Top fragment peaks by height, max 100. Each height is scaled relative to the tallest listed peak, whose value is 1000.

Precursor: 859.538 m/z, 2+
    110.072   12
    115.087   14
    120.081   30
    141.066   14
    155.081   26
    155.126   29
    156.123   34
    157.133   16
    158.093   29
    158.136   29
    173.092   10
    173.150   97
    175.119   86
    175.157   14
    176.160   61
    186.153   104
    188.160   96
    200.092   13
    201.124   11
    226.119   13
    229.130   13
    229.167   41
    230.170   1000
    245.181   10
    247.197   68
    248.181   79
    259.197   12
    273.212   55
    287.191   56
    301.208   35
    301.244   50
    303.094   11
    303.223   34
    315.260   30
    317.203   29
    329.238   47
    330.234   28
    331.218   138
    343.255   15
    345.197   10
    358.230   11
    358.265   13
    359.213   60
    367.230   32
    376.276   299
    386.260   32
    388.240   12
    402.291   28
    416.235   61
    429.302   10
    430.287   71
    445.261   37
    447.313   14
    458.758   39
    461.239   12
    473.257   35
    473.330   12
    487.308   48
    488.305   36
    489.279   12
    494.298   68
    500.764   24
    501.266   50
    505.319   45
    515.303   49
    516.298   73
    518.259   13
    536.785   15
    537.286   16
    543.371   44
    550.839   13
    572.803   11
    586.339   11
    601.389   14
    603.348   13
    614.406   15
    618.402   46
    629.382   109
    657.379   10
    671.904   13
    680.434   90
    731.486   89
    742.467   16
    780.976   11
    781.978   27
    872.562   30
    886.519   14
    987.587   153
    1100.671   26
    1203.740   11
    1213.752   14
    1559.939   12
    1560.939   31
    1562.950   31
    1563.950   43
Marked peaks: y1 at 376.276; y2 at 505.319; y3 at 618.402; y4 at 731.486; y8++ at 680.434; b1 at 359.213; b2 at 416.235; b3 at 515.303; b4 at 872.562; b5 at 987.587; b5++ at 494.298; b6 at 1100.671; b6++ at 550.839; b7 at 1213.752; b8++ at 671.904; y1-H2O at 358.265; a1 at 331.218; a2 at 388.240; a3 at 487.308; int GVK(tmt)D at 629.382; whole tag at 230.170
Peptide matches:
  (tmt)-EGVK(tmt)DILEK(tmt), confident
Modified residues: a TMT 6/10/11-plex tag on the N-terminus, a TMT 6/10/11-plex tag on K4 and a TMT 6/10/11-plex tag on K9 | Chemical formula: C69[13C]12H139N14[15N]3O22 | Calculated monoisotopic mass: 1717.0594 Da | Share of listed intensity explained: 51% | Backbone bonds with an ion: 8 of 8 | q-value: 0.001 | Neutral mass: 1717.061 Da

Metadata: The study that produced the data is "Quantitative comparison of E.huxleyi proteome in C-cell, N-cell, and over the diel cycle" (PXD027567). Organism(s): Emiliania huxleyi. Enzyme used for proteolysis: trypsin. Fragmentation: HCD; instrument: Q Exactive HF.